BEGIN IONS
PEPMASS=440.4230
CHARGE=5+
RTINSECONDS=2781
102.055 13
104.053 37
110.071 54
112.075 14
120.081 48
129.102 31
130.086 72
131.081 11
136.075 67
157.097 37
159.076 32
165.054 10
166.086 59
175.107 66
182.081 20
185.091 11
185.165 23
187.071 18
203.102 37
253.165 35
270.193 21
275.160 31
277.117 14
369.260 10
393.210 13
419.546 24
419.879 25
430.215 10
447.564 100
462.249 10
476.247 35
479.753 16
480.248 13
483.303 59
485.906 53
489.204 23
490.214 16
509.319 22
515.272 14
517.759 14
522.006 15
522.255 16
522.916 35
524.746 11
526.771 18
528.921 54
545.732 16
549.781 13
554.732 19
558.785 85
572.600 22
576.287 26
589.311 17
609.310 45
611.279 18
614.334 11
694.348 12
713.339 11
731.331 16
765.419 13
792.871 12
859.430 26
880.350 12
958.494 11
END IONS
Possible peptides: {"IRVNMEDLREQTHTRHY": "confident, 99%"}
Modified residues: none
Formula: C92H148N32O29S
Calculated monoisotopic mass: 2197.0811 Da
Precursor mass error: -1.1 ppm
Annotation:
imm(E): 102.055
imm(M): 104.053
imm(H): 110.071
imm(Y): 136.075
y_1: 182.081
b_2-NH3: 253.165
b_2: 270.193
b_3: 369.260
b_10^3: 419.546
b_10^3 iso1: 419.879
y_10^3: 447.564
b_4: 483.303
y_11^3: 485.906
y_12^3: 528.921
y_13^3: 572.600
y_4: 576.287
y_5: 713.339
y_12^2: 792.871

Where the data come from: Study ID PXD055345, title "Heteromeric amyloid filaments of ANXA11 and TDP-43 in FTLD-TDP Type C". Taxon: Homo sapiens. Protease: chymotrypsin. How were the spectra acquired? On Q Exactive Plus, using HCD.